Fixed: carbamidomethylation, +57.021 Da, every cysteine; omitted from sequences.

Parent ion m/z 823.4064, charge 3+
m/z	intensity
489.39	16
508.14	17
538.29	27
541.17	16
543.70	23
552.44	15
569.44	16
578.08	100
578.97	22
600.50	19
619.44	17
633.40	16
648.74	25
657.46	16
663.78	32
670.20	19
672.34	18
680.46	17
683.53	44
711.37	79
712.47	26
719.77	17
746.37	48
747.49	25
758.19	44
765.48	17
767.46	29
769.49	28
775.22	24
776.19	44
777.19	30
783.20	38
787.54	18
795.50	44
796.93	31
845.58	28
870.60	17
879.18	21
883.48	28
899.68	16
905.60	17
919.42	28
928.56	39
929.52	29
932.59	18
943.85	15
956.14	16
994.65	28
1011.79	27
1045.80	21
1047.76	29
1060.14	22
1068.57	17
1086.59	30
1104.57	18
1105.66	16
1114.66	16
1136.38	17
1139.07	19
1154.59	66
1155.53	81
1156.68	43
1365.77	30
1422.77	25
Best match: RQNAYIATQGPLPETFGDFWR isolated at M+1
Match confidence: highly likely, 85%
Not ruled out: none found
Formula: C113H163N31O32; Calculated mass: 2466.2080 Da; Intensity explained: 26%; Bonds covered: 8 of 20; Neutral mass: 2467.197 Da (M+1 peak); Residues the ladder does not order: R1-Y5, A7-Q9, P11-L12, P13-E14, T15-F16, G17-D18, F19-R21
What each peak is:
- 578.08: y9++
- 711.37: y12++
- 1154.59: y9
- 746.37: b6
- 928.56: y7
- 929.52: y7 M+1
- 747.49: b6 M+1
- 508.14: y3
- 680.46: y5
- 657.46: b12++
- 633.40: b5
- 552.44: b10++

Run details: Species in the dataset: Mus musculus and Rattus norvegicus. Experimental condition: material: brain membrane fraction; treatment: affinity purification with anti-PTPRS; method: Orbitrap Elite, CID top10. The digest was prepared with trypsin. Acquired with CID fragmentation. The fragment scans are low resolution (about ±0.5 m/z).